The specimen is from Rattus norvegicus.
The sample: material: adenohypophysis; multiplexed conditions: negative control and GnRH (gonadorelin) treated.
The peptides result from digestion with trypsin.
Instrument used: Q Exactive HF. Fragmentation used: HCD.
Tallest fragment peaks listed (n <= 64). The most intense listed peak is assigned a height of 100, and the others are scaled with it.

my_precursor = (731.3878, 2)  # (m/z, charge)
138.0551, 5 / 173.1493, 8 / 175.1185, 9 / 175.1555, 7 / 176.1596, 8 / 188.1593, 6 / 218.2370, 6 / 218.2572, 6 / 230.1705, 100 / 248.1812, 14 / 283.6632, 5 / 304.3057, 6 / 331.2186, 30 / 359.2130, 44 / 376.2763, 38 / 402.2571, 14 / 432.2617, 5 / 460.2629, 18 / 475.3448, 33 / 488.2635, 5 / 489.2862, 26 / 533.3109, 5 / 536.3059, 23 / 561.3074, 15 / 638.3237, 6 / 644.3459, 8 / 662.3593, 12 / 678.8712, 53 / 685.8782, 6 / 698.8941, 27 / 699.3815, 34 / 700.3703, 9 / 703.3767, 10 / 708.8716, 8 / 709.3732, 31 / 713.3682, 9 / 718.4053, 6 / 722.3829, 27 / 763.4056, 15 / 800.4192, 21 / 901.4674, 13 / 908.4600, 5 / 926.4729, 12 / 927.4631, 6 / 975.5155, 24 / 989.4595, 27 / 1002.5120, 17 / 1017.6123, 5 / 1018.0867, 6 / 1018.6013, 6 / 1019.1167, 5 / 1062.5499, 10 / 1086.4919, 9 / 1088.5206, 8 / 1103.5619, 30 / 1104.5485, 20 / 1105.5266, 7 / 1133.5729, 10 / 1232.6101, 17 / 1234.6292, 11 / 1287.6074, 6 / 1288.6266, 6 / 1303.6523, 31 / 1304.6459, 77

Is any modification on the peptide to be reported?
Yes, as follows: a TMT 6/10/11-plex tag on the N-terminus, carbamidomethylation on C7 and a TMT 6/10/11-plex tag on K8.

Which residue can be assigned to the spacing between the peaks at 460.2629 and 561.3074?
A gap of 101.0445 fits threonine (T), residue mass 101.0477.

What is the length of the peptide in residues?
Residues: 8.

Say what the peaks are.
* 230.1705 = whole tag
* 359.2130 = b1+
* 376.2763 = y1+
* 699.3815 = y3+
* 1103.5619 = y7+
* 331.2186 = a1+
* 722.3829 = p-H2O++
* 536.3059 = y2+
* 800.4192 = y4+
* 460.2629 = b2+
* 1002.5120 = y6+
* 561.3074 = b3+
* 763.4056 = b5+
* 901.4674 = y5+
* 926.4729 = b6+
* 662.3593 = b4+
* 1086.4919 = b7+
* 644.3459 = b4-H2O+
* 908.4600 = b6-H2O+
* 533.3109 = a3+
* 432.2617 = a2+

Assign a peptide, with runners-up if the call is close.
[+229.1629]-ETTTTYC[+57.0215]K[+229.1629] - near certain

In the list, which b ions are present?
b1, b2, b3, b4, b5, b6 and b7.